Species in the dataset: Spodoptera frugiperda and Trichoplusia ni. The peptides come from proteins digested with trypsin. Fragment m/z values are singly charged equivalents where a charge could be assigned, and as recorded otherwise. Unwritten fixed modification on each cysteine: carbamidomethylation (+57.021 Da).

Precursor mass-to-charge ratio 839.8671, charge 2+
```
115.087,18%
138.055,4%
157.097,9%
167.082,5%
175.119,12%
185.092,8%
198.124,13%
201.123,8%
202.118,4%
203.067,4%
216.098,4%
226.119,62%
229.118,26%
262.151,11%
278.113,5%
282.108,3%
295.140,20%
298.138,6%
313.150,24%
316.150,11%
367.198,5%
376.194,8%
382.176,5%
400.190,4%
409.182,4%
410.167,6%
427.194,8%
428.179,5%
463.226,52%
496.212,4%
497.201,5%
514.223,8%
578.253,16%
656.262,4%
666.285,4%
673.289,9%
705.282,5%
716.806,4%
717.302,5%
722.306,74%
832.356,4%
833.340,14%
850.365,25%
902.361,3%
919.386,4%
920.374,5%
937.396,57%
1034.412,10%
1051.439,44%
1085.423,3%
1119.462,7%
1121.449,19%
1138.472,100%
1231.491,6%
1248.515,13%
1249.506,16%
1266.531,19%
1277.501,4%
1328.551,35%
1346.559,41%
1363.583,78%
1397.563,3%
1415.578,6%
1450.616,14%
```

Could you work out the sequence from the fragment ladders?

The uncharged mass of the precursor at m/z 839.8671 (2+) is 1677.720 Da.

y series, read from the C-terminus, beginning at water plus a proton (19.018):
y1 175.119: +156.101 = R
y2 262.151: +87.032 = S
y3 376.194: +114.043 = N
y4 463.226: +87.032 = S
y5 578.253: +115.027 = D
y7 722.306: +144.053 = a gap that could be G + S
y8 850.365: +128.059 = Q
y9 937.396: +87.031 = S
y10 1051.439: +114.043 = N
y11 1138.472: +87.033 = S
y12 1266.531: +128.059 = Q
y13 1363.583: +97.052 = P
y14 1450.616: +87.033 = S
Beyond the last y ion, up to the whole peptide (MH+): 228.11 = a gap that could be D + L/I, or E + V, or M + P

Stepping through the b ions from the N-terminus, beginning from a proton (1.007):
b2 229.118: +228.111 = a gap that could be D + L/I, or E + V, or M + P
b3 316.150: +87.032 = S

These steps get as far as <228.111>SPQSNSQ<144.053>DSNSR, leaving the gaps open.

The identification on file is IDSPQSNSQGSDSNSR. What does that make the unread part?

ID accounts for the 228.111 gap (calc. 228.111).
GS accounts for the 144.053 gap (calc. 144.053).
The whole peptide comes to 1677.719 Da, against 1677.720 measured.

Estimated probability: 99%
Annotation:
y(1): 175.119
y(2): 262.151
y(3): 376.194
y(4): 463.226
y(5): 578.253
y(7): 722.306
y(8): 850.365
y(9): 937.396
y(10): 1051.439
y(11): 1138.472
y(12): 1266.531
y(13): 1363.583
y(14): 1450.616
b(2): 229.118
b(3): 316.150
y(7)-NH3: 705.282
y(8)-H2O: 832.356
y(8)-NH3: 833.340
y(9)-H2O: 919.386
y(9)-NH3: 920.374
y(10)-NH3: 1034.412
y(11)-NH3: 1121.449
y(12)-H2O: 1248.515
y(12)-NH3: 1249.506
y(13)-NH3: 1346.559
y(13)-H2O(2+): 673.289
y(14)-H2O(2+): 716.806
y(14)-NH3(2+): 717.302
b(3)-H2O: 298.138
a(2): 201.123
int SP-CO: 157.097
int SP-H2O: 167.082
int SP: 185.092
int PQ-CO: 198.124
int DS: 203.067
int QS: 216.098
int PQ: 226.119
int SPQ-H2O: 295.140
int SPQ: 313.150
int PQSN: 427.194
int DSPQ: 428.179
int PQSNS: 514.223